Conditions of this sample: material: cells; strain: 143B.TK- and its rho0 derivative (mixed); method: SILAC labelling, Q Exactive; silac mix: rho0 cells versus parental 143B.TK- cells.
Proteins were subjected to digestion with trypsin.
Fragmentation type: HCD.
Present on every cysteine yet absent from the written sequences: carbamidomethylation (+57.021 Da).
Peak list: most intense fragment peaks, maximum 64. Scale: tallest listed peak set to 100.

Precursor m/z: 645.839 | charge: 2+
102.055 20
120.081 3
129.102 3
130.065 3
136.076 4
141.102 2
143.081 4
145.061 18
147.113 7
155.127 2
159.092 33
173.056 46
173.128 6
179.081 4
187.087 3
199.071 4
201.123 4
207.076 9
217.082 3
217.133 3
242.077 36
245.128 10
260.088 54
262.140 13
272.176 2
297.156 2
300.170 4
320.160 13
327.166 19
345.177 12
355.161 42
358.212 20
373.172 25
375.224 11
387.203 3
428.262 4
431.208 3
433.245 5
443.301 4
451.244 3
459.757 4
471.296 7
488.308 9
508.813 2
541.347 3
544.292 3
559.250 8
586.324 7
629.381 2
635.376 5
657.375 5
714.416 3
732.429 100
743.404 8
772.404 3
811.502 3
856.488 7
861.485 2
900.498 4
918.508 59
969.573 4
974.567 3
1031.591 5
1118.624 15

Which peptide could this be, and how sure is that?
1. (carb)-ESLWPFLIDK - 99%

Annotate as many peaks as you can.
| m/z | ion |
|---|---|
| 102.06 | immonium E |
| 120.08 | immonium F |
| 129.10 | y1-H2O |
| 145.06 | a1 |
| 147.11 | y1 |
| 159.09 | immonium W |
| 173.06 | b1 |
| 173.13 | int(SL-CO) |
| 201.12 | int(SL) |
| 217.13 | int(PF-CO) |
| 242.08 | b2-H2O |
| 245.13 | int(PF) |
| 260.09 | b2 |
| 262.14 | y2 |
| 272.18 | int(LW-CO) |
| 300.17 | int(LW) |
| 345.18 | a3 |
| 355.16 | b3-H2O |
| 358.21 | int(PFL) |
| 373.17 | b3 |
| 375.22 | y3 |
| 387.20 | int(SLW) |
| 431.21 | int(WPF) |
| 451.24 | y7-NH3 2+ |
| 459.76 | y7 2+ |
| 471.30 | int(PFLI) |
| 488.31 | y4 |
| 544.29 | int(LWPF) |
| 559.25 | b4 |
| 586.32 | int(PFLID) |
| 635.38 | y5 |
| 714.42 | y6-H2O |
| 732.43 | y6 |
| 900.50 | y7-H2O |
| 918.51 | y7 |
| 1031.59 | y8 |
| 1118.62 | y9 |

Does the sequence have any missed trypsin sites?
The peptide contains none.

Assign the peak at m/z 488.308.
m/z 488.308: y4, the last 4 residues (LIDK), charge 1+.

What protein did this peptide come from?
Methionine adenosyltransferase 2 subunit beta (MAT2B, Q9NZL9), residues 317 to 326.